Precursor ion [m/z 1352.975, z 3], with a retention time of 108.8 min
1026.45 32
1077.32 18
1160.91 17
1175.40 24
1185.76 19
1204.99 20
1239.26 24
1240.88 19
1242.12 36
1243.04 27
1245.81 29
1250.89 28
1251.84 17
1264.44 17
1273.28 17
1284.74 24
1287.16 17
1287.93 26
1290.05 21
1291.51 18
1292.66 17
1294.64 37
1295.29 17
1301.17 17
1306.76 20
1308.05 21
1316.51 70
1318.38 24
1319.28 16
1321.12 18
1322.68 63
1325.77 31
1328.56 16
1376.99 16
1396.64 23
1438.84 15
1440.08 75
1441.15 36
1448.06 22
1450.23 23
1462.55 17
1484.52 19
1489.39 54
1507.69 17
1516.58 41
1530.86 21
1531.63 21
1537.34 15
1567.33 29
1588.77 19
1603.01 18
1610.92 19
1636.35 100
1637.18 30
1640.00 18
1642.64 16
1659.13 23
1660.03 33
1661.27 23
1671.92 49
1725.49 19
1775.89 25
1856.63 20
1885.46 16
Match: ESQEQLAPLSDDFLLDALSQDFSSPANISSLEFEDAK
P(correct): 0.60
Observed mass: 4055.903 Da
Ion assignments: y30 2+ = 1636.35; y31 2+ = 1671.92; b28 2+ = 1516.58; b31 2+ = 1660.03; y14 = 1507.69

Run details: Digested with trypsin. The data were collected using CID fragmentation. Fragment tolerance: 0.5 m/z.